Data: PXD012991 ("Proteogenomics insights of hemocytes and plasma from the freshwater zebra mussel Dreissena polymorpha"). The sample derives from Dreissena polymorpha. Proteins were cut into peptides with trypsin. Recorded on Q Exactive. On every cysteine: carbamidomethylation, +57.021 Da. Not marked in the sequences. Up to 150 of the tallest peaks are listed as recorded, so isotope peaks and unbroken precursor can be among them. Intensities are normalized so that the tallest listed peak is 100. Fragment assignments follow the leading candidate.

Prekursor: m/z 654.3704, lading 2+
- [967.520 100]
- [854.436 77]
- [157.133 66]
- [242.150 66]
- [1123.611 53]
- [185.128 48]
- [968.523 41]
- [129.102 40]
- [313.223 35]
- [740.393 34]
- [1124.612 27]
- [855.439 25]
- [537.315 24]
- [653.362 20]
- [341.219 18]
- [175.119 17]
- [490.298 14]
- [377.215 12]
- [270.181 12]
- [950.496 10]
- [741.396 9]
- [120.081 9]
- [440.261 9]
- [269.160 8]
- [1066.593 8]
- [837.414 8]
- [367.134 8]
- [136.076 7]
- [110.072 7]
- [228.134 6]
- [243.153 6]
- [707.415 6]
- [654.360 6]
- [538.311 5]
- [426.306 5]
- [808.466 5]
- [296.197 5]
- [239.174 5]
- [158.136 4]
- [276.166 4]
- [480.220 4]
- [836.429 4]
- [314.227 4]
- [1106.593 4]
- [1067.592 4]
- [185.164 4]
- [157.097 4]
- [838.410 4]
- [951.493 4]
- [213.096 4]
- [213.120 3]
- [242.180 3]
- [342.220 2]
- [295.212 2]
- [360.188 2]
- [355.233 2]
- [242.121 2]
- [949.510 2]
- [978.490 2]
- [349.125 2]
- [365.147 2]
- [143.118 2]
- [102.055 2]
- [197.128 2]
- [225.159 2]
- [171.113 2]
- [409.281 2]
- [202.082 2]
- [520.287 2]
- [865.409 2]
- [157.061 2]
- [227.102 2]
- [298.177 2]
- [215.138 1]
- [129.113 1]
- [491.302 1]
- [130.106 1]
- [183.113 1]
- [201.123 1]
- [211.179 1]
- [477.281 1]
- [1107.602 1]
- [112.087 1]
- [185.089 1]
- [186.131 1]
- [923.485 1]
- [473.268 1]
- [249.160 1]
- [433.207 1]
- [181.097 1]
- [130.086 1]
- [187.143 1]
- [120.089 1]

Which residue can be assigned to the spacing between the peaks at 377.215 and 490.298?
The difference is 113.083, which corresponds to leucine or isoleucine (L/I), residue mass 113.084.

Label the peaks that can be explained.
175.119 is y(1), 276.166 is y(2), 377.215 is y(3), 490.298 is y(4), 740.393 is y(6), 854.436 is y(7), 967.520 is y(8), 1066.593 is y(9), 1123.611 is y(10), 185.128 is b(2), 242.150 is b(3), 341.219 is b(4), 360.188 is y(3)-NH3, 473.268 is y(4)-NH3, 836.429 is y(7)-H2O, 837.414 is y(7)-NH3, 949.510 is y(8)-H2O, 950.496 is y(8)-NH3, 1106.593 is y(10)-NH3, 157.133 is a(2), 313.223 is a(4), 129.102 is int GV-CO, 143.118 is int LG-CO, 157.097 is int GV, 171.113 is int LG, 187.143 is int LT-CO, 197.128 is int LT-H2O, 202.082 is int NS, 215.138 is int LT, 228.134 is int LN, 270.181 is int LGV, 365.147 is int NSY, 112.087 is R-NH3 immonium, 129.113 is R immonium, 136.076 is Y immonium, 130.106 is int GV-CO 13C, 158.136 is a(2) 13C, 186.131 is b(2) 13C, 243.153 is b(3) 13C, 314.227 is a(4) 13C, 342.220 is b(4) 13C, 491.302 is y(4) 13C, 741.396 is y(6) 13C, 838.410 is y(7)-NH3 13C, 855.439 is y(7) 13C, 951.493 is y(8)-NH3 13C, 968.523 is y(8) 13C, 1067.592 is y(9) 13C, 1107.602 is y(10)-NH3 13C, 1124.612 is y(10) 13C

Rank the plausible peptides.
ALGVLNSYLTTR (99%)
Probably mixed in: DNHLLGKFDLTGIPPAPR, 3+, precursor 654.36. Ions: 367.134 is b(3), 440.261 is y(4), 480.220 is b(4), 537.315 is y(5), 707.415 is y(7), 808.466 is y(8)